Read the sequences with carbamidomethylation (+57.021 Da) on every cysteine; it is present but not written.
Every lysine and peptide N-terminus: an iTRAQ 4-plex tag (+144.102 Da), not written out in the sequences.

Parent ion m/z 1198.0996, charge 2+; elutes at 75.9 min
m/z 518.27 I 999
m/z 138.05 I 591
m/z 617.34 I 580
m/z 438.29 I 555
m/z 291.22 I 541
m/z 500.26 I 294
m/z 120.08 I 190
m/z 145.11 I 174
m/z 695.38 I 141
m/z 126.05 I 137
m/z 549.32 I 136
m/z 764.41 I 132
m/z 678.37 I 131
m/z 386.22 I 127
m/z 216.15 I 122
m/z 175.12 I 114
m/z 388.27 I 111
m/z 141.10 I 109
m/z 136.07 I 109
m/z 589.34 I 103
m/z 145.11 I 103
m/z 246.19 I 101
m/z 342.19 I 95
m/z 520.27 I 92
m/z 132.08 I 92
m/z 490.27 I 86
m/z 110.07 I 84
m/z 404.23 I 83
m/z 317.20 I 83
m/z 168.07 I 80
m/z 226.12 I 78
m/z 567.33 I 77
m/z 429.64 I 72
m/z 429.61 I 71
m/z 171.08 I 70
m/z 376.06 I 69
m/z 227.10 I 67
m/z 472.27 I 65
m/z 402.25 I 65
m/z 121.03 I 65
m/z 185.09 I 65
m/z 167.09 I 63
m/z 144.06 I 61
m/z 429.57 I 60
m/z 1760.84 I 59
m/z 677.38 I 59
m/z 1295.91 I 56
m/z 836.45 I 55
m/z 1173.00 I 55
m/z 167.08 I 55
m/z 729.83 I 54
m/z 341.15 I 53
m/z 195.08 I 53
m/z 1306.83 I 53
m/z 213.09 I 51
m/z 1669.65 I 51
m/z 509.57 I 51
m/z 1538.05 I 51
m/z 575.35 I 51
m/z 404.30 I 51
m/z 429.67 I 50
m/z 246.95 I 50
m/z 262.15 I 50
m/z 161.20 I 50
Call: ATSNVFAM[+15.9949]FDQSQIQEFK
Conf.: 99%
Formula: C101[13C]6H163N25[15N]2O33S | Monoisotopic mass: 2394.1769 Da | Bond coverage: 10 of 17 | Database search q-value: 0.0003 | Order not fixed by the main ion series: A7-I14
Peak identities: y1 291.22; y2 438.29; y3 567.33; y4 695.38; b1 216.15; b2 317.20; b3 404.23; b4 518.27; b5 617.34; b6 764.41; y3-H2O 549.32; y4-H2O 677.38; y4-NH3 678.37; y13-H2O 1760.84; b3-H2O 386.22; b4-H2O 500.26; a4 490.27; a5 589.34; immonium F 120.08

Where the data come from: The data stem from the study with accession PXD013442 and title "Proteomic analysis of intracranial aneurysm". Source organism: Homo sapiens. The digestion used trypsin. Instrument = LTQ Orbitrap; fragmentation = HCD.